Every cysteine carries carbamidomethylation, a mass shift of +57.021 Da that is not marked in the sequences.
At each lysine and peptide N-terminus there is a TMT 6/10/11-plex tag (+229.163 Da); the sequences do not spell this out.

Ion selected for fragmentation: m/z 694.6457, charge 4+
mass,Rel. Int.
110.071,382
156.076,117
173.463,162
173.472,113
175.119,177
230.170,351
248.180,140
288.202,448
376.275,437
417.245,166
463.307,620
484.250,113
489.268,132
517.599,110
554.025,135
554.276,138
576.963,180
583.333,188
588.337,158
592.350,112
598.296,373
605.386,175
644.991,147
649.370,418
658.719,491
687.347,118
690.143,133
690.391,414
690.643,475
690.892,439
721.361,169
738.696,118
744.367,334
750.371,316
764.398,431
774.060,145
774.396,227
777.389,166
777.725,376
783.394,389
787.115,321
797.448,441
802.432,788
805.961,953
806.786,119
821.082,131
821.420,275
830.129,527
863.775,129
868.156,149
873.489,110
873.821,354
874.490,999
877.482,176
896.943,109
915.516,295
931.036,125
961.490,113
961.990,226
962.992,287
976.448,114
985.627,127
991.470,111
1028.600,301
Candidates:
  QMVVDILHPGRPNISKDELR 99%
Modified residues: only the fixed ones
Theoretical neutral mass: 2774.5631 Da
Mass error: -3.4 ppm
Explained intensity: 50%
Bonds covered: 10 of 19
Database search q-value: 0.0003
Protein: Small ribosomal subunit protein eS24 (CTHT_0041970.2, P0CU28)
Position in protein: 25-44
Taxon: Chaetomium thermophilum
Observed mass: 2774.554 Da
Assigned peaks: 874.490 -> y13++; 805.961 -> y12++; 802.432 -> b5; 830.129 -> b18+++; 658.719 -> y15+++; 690.643 -> parent-NH3++++ isotope; 288.202 -> y2; 797.448 -> y12-NH3++; 690.892 -> parent-NH3++++ 2nd isotope; 690.391 -> parent-NH3++++; 110.071 -> immonium H; 230.170 -> tag ion; 787.115 -> b17+++; 1028.600 -> b7; 915.516 -> b6; 583.333 -> b8++; 175.119 -> y1; 417.245 -> y3; 588.337 -> b3; 690.143 -> parent-H2O++++; 489.268 -> b2; 931.036 -> y14++; 806.786 -> y19+++

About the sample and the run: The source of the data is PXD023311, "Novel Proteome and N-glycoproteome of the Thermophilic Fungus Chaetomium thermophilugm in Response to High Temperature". Source species: Thermochaetoides thermophila. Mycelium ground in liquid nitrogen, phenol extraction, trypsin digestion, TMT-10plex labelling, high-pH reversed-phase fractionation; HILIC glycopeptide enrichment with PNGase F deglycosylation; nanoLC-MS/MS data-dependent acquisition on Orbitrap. Sample details: strain: CGMCC 3.17990; material: mycelium; medium: CCM medium; time: 3 days growth; temperature: 30, 50 and 55 °C mixed in one TMT set; fraction: 1. Enzymatic digestion was performed using trypsin. The instrument was Q Exactive Plus, and the fragmentation method was HCD.